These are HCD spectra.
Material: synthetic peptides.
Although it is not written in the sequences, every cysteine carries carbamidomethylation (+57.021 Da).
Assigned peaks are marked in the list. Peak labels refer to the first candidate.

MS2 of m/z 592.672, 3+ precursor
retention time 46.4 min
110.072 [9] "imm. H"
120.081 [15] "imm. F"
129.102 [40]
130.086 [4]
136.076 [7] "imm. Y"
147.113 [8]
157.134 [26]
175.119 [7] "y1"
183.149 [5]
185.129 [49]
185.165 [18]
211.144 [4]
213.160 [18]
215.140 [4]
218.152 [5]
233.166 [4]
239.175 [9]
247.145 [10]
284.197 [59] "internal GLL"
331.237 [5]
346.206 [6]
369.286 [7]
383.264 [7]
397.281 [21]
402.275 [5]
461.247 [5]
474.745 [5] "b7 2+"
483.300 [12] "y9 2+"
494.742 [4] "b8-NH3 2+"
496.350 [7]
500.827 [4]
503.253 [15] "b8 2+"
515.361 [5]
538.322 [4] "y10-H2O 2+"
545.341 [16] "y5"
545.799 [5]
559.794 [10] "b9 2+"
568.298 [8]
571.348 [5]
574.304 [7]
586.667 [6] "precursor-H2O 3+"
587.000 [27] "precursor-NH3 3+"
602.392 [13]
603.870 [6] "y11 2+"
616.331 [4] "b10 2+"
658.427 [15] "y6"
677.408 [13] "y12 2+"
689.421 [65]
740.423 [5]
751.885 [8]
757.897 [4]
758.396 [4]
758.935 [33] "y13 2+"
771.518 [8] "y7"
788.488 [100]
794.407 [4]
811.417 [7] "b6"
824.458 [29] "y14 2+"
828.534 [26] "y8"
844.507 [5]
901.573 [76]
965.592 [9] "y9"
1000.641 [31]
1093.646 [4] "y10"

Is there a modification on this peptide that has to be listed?
None to report.

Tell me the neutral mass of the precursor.
1774.994 Da [(m/z − 1.00728) × 3].

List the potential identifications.
KMYFIQHGLLSVLAR (prob. 99%)

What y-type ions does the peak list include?
y1, y5, y6, y7, y8, y9, y10, y11, y12, y13 and y14.

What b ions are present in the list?
b6, b7, b8, b9 and b10.